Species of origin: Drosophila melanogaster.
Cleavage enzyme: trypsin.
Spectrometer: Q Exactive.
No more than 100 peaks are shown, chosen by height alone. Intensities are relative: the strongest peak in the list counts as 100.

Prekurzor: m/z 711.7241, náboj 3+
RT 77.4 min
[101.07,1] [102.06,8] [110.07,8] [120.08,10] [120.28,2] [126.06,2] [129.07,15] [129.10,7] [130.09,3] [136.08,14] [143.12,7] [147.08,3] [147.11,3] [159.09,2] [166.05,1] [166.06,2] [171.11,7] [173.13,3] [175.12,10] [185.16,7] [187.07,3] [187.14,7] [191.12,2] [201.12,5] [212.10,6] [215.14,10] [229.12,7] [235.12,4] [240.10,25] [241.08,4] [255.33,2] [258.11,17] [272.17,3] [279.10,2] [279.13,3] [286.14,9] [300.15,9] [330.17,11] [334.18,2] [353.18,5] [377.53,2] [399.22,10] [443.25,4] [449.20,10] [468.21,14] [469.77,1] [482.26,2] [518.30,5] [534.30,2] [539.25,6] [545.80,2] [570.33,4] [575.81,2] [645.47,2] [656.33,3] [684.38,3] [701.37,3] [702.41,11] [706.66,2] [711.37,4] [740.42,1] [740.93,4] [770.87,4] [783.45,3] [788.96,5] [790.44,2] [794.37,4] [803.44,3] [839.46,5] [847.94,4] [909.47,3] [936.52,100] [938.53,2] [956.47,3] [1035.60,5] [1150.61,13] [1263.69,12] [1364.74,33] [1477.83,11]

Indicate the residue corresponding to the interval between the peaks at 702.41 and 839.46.
The gap is 137.05, which matches histidine (H), residue mass 137.06.

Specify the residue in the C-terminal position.
That is arginine (R).

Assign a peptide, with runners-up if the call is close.
EQIDAVITLDVPHSVIIDR [99%]

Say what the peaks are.
936.52 y8+; 1364.74 y12+; 240.10 b2-H2O+; 258.11 b2+; 468.21 b4-H2O+; 1150.61 y10+; 1263.69 y11+; 1477.83 y13+; 702.41 y6+; 330.17 internal-TLD; 175.12 y1+; 215.14 internal-IT; 399.22 internal-IDAV; 286.14 internal-DAV; 300.15 internal-IDA; 110.07 imm. H; 102.06 a1+; 229.12 internal-ID; 187.14 internal-IT-CO; 171.11 internal-AV; 143.12 internal-AV-CO; 539.25 b5-H2O+; 353.18 b3-H2O+; 518.30 y9++; 839.46 y7+; 201.12 internal-ID-CO; 788.96 y14++; 1035.60 y9+; 443.25 internal-ITLD; 235.12 internal-PH; 241.08 b2-NH3+; 656.33 b6+; 187.07 internal-DA; 938.53 y17++; 575.81 y10++; 101.07 imm. Q

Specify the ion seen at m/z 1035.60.
The identity of the m/z 1035.60 peak is y9+: the last 9 residues (VPHSVIIDR), charge 1+.

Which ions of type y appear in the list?
y1, y6, y7, y8, y9, y10, y11, y12, y13, y14 and y17.